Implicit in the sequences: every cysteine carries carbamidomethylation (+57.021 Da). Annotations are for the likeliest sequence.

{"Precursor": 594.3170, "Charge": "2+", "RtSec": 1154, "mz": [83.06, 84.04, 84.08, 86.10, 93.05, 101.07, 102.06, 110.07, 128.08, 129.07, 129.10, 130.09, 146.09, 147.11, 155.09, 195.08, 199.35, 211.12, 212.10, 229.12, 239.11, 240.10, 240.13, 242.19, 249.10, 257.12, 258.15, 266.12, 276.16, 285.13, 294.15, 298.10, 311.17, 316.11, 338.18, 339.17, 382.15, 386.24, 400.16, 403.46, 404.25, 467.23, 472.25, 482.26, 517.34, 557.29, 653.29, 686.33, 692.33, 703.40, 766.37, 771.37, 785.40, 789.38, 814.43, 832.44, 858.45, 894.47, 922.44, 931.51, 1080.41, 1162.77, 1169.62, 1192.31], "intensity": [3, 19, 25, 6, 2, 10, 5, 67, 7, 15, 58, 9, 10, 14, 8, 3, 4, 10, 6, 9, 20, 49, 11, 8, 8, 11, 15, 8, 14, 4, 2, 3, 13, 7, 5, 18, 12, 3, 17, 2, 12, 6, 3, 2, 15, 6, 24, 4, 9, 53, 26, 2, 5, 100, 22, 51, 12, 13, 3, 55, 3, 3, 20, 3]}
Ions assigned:
84.04  imm E-H2O
84.08  imm K-NH3
86.10  imm L/I
101.07  a1+
102.06  imm E
129.10  y1-H2O+
130.09  y1-NH3+
147.11  y1+
229.12  int VE
239.11  b2-H2O+
240.10  b2-NH3+
242.19  int LK
257.12  b2+
258.15  y2-H2O+
276.16  y2+
298.10  int EGE-H2O
316.11  int EGE
338.18  b3-H2O+
339.17  b3-NH3+
386.24  y3-H2O+
404.25  y3+
467.23  b4-H2O+
517.34  y4+
653.29  b6-H2O+
703.40  y6+
766.37  b7-H2O+
814.43  y7-H2O+
832.44  y7+
894.47  b8-H2O+
931.51  y8+
Candidate: QQVEGELKEK, high, 99%
Elemental formula: C50H86N14O19
Calculated monoisotopic mass: 1186.6194 Da
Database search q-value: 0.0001
Residues whose order the peaks leave open: G5-E6

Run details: organism=Schistosoma mansoni. Sample details: material: esophageal fragment; time: adult, 45 days after mouse infection. Protein digestion was performed with trypsin.